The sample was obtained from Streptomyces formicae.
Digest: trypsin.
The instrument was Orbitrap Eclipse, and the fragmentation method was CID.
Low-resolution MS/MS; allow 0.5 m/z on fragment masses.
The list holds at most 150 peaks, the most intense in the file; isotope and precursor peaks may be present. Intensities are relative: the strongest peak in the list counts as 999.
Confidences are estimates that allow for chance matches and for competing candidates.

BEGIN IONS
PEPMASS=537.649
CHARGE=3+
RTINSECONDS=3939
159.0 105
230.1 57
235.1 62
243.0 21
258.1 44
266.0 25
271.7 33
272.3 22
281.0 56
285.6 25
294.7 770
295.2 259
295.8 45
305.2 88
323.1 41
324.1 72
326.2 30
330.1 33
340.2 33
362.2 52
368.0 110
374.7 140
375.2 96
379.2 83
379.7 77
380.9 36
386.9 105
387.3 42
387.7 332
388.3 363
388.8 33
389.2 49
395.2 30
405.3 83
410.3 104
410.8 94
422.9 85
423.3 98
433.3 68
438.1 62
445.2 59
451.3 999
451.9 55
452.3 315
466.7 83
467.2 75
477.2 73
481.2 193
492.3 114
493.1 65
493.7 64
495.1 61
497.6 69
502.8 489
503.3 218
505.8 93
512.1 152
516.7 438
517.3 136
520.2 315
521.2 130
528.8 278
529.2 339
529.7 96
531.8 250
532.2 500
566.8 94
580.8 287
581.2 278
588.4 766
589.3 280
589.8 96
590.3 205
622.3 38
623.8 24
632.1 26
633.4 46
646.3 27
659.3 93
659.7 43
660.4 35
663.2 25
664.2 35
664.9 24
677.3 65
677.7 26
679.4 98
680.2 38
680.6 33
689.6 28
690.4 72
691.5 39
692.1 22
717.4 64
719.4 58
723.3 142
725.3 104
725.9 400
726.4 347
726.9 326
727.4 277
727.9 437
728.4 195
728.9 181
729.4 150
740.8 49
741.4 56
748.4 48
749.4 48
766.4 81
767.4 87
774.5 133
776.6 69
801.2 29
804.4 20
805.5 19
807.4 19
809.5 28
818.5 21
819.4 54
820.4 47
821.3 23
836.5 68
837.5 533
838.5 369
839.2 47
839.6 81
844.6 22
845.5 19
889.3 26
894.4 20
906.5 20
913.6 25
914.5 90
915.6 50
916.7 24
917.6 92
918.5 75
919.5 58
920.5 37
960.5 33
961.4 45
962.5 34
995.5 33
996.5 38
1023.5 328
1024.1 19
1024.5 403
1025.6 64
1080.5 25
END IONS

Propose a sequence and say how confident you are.
[TMTpro]-QVFSAWHK[TMTpro]
Certainty: very high, 99%

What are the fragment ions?
159.0 imm. W, 294.7 y2++, 374.7 b4-H2O++, 405.3 a1+, 410.3 b5-H2O++, 423.3 y4++, 451.3 y1+, 466.7 y5++, 503.3 b6-H2O++, 580.8 b7++ or y7-H2O++, 588.4 y2+, 589.3 y2+ iso1, 589.8 y7++, 679.4 b3+, 680.2 b3+ iso1, 766.4 b4+, 774.5 y3+, 837.5 b5+, 838.5 b5+ iso1, 845.5 y4+, 1023.5 b6+

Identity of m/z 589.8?
The signal at m/z 589.8 is annotated y7++: the last 7 residues (VFSAWHK), charge 2+.

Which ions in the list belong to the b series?
b3, b4, b5 and b6.

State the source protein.
Putative LINOLEOYL-CoA DESATURASE (DELTA(6)-DESATURASE) (KY5_7591c, A0A291QLN8), residues 340 to 347.

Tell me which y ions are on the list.
y1, y2, y3, y4, y5 and y7.